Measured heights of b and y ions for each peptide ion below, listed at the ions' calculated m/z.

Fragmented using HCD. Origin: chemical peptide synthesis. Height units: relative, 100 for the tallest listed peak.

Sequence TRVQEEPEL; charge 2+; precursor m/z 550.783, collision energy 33
132.1019(15) <y1>
258.1561(5) <b2>
261.1445(4) <y2>
307.6665(2) <b5^2>
357.2245(4) <b3>
358.1973(35) <y3>
372.1878(3) <b6^2>
420.7141(2) <b7^2>
485.2831(13) <b4>
614.3256(26) <b5>
743.3682(100) <b6>
840.4210(2) <b7>
969.4636(26) <b8>

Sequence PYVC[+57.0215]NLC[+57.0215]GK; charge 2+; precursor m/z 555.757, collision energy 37
147.1128(18) <y1>
204.1343(30) <y2>
261.1234(97) <b2>
360.1918(12) <b3>
364.1649(100) <y3>
477.2490(34) <y4>
520.2224(10) <b4>
591.2919(32) <y5>
634.2654(8) <b5>
747.3494(5) <b6>
751.3226(78) <y6>
850.3910(72) <y7>
1013.4543(42) <y8>

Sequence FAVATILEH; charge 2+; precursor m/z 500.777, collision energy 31
156.0768(44) <y1>
219.1128(100) <b2>
285.1194(24) <y2>
318.1812(20) <b3>
389.2183(3) <b4>
391.7240(2) <y7^2>
398.2034(27) <y3>
511.2875(13) <y4>
612.3351(35) <y5>
683.3723(54) <y6>
782.4407(43) <y7>
853.4778(13) <y8>

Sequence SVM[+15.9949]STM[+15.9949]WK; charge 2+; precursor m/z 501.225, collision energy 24
147.1128(3) <y1>
187.1077(40) <b2>
333.1921(5) <y2>
334.1431(13) <b3>
408.1750(58) <y6^2>
421.1751(2) <b4>
457.7092(11) <y7^2>
480.2275(4) <y3>
581.2752(8) <y4>
668.3073(45) <y5>
815.3427(100) <y6>

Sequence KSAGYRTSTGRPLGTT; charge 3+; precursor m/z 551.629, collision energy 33
120.0655(5) <y1>
216.1343(3) <b2>
221.1132(1) <y2>
488.2715(2) <y5>
655.3466(1) <y12^2>
683.8573(8) <y13^2>
719.3759(30) <y14^2>
762.8919(100) <y15^2>

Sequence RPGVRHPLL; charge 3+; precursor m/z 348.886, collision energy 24
132.1019(9) <y1>
245.1860(3) <y2>
283.6797(8) <b5^2>
311.1826(1) <b3>
342.2387(7) <y3>
352.2092(100) <b6^2>
400.7355(15) <b7^2>
457.2776(31) <b8^2>
566.3521(10) <b5>

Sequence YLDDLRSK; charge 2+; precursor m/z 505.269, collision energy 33
147.1128(1) <y1>
234.1448(1) <y2>
277.1547(12) <b2>
367.1956(3) <y6^2>
390.2459(4) <y3>
392.1816(4) <b3>
423.7376(11) <y7^2>
503.3300(38) <y4>
507.2086(1) <b4>
618.3569(18) <y5>
733.3839(100) <y6>
776.3937(2) <b6>
846.4680(28) <y7>

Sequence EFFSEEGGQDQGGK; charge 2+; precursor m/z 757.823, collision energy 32
147.1128(8) <y1>
204.1343(10) <y2>
261.1557(41) <y3>
277.1183(87) <b2>
389.2143(41) <y4>
424.1867(10) <b3>
438.1963(1) <y9^2>
502.7176(1) <y10^2>
504.2412(35) <y5>
511.2187(3) <b4>
546.2336(1) <y11^2>
619.7678(3) <y12^2>
632.2998(8) <y6>
640.2613(2) <b5>
689.3213(26) <y7>
746.3428(100) <y8>
769.3039(1) <b6>
875.3854(62) <y9>
1004.4279(32) <y10>
1091.4600(68) <y11>
1238.5284(27) <y12>

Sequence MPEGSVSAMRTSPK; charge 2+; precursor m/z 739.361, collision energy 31
147.1128(3) <y1>
229.1005(8) <b2>
244.1656(21) <y2>
331.1976(3) <y3>
358.1431(16) <b3>
415.1646(5) <b4>
432.2453(2) <y4>
502.1966(5) <b5>
532.2819(2) <y10^2>
560.7926(10) <y11^2>
588.3464(5) <y5>
601.2650(4) <b6>
617.7814(6) <b12^2>
625.3139(11) <y12^2>
666.3077(2) <b13^2>
673.8403(100) <y13^2>
688.2971(2) <b7>
719.3868(7) <y6>
759.3342(1) <b8>
790.4240(11) <y7>
877.4560(39) <y8>
976.5244(15) <y9>
1046.4757(2) <b10>
1063.5564(12) <y10>
1120.5779(31) <y11>
1147.5234(1) <b11>
1234.5554(11) <b12>
1249.6205(23) <y12>
1346.6732(10) <y13>

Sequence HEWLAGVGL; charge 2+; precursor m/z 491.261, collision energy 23
132.1019(20) <y1>
189.1234(89) <y2>
267.1088(3) <b2>
288.1918(5) <y3>
345.2133(5) <y4>
347.6690(8) <b6^2>
397.2032(7) <b7^2>
416.2504(4) <y5>
425.7140(10) <b8^2>
453.1881(3) <b3>
566.2722(8) <b4>
637.3093(16) <b5>
694.3307(49) <b6>
793.3992(100) <b7>
850.4206(35) <b8>

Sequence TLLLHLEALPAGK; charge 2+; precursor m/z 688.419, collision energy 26
147.1128(9) <y1>
204.1343(20) <y2>
215.1390(36) <b2>
275.1714(6) <y3>
328.2231(53) <b3>
372.2242(100) <y4>
441.3072(12) <b4>
468.2691(44) <y9^2>
485.3082(11) <y5>
524.8111(36) <y10^2>
556.3453(15) <y6>
578.3661(30) <b5>
581.3531(59) <y11^2>
637.8952(8) <y12^2>
685.3879(33) <y7>
691.4501(24) <b6>
798.4720(45) <y8>
820.4927(13) <b7>
891.5298(29) <b8>
935.5309(63) <y9>
1004.6139(52) <b9>
1048.6150(20) <y10>
1161.6990(12) <y11>
1172.7037(6) <b11>
1229.7252(3) <b12>

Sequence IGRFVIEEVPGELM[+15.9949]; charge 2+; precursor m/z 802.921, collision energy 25
166.0532(12) <y1>
279.1373(18) <y2>
522.2979(2) <b9^2>
562.2542(100) <y5>
573.3508(3) <b5>
661.3225(5) <y6>
663.8563(5) <b12^2>
686.4348(5) <b6>
720.3983(2) <b13^2>
815.4774(3) <b7>
919.4077(1) <y8>
944.5200(11) <b8>
1043.5884(65) <b9>
1197.6626(1) <b11>
1326.7052(10) <b12>
1439.7893(5) <b13>